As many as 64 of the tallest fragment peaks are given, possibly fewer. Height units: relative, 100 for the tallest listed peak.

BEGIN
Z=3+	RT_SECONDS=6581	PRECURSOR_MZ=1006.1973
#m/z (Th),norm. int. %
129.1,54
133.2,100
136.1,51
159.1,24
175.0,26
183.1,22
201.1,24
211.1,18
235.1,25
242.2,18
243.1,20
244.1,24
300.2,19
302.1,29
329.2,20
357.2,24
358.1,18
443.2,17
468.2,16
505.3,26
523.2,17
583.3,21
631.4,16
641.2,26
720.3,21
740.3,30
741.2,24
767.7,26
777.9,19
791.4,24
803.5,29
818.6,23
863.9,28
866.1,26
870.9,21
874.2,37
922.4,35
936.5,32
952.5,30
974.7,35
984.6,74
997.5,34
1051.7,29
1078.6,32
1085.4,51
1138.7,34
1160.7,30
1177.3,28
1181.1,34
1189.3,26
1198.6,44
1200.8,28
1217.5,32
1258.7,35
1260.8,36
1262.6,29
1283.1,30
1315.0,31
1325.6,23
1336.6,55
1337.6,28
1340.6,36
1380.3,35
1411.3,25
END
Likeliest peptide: AVELDLVPGR(+0.98)SPISVAAAAIYMASQASAEK
Chance of being right: 0.50
Lower-ranked matches: AVELDLVPGRSPISVAAAAIYMASQASAEK selected as M+1, probability 0.35; none of these, probability 0.15
The extra dalton could be deamidation or an isotope peak.
Organism: Mus musculus
Fragment matches, assuming the first: 505.3: y5, 720.3: y7, 791.4: y8, 922.4: y9, 1085.4: y10, 1198.6: y11, 1340.6: y13, 300.2: b3, 641.2: b6, 740.3: b7, 767.7: b15(2+), 803.5: b16(2+), 129.1: y1-18, 329.2: y3-18, 1283.1: b26-18(2+), 1138.7: b11 or y23(2+), 136.1: immonium Y

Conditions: Enzyme used for proteolysis: trypsin. Acquisition details: instrument Orbitrap Fusion, fragmentation HCD. Low-resolution MS/MS; allow 0.5 m/z on fragment masses.